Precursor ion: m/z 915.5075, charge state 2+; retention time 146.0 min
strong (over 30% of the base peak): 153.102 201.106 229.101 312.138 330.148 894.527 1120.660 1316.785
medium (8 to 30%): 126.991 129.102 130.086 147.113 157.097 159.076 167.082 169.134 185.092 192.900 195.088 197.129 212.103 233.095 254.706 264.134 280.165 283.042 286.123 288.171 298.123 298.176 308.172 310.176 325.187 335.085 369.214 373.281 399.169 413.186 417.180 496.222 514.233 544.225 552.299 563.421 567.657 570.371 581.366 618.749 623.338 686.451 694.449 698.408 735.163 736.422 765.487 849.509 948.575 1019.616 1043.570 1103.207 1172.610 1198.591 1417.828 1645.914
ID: PSPMTPVTAVILAEIYK (confidence 0.99)
Mods: none
Calculated monoisotopic mass: 1829.0009 Da
Error: -0.2 ppm
Species: Sparus aurata
What each peak is: 129.102 is y1-H2O; 130.086 is y1-NH3; 147.113 is y1; 157.097 is a2; 167.082 is b2-H2O; 185.092 is b2; 264.134 is b3-H2O; 280.165 is internal TPV-H2O; 298.176 is internal TPV; 310.176 is y2; 312.138 is internal PMT-H2O; 330.148 is internal PMT; 369.214 is internal PVTA; 413.186 is b4; 417.180 is internal SPMT; 496.222 is b5-H2O; 514.233 is b5; 552.299 is y4; 581.366 is internal PVTAVI; 623.338 is y5; 736.422 is y6; 849.509 is y7; 948.575 is y8; 1019.616 is y9; 1120.660 is y10; 1316.785 is y12; 1417.828 is y13; 1645.914 is y15

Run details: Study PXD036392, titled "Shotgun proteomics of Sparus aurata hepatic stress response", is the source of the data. Source organism: Sparus aurata. Experimental condition: material: liver; trial: hypoxia; time: 48 h. Digestion was done with trypsin. Measurements were performed with Q Exactive as the instrument.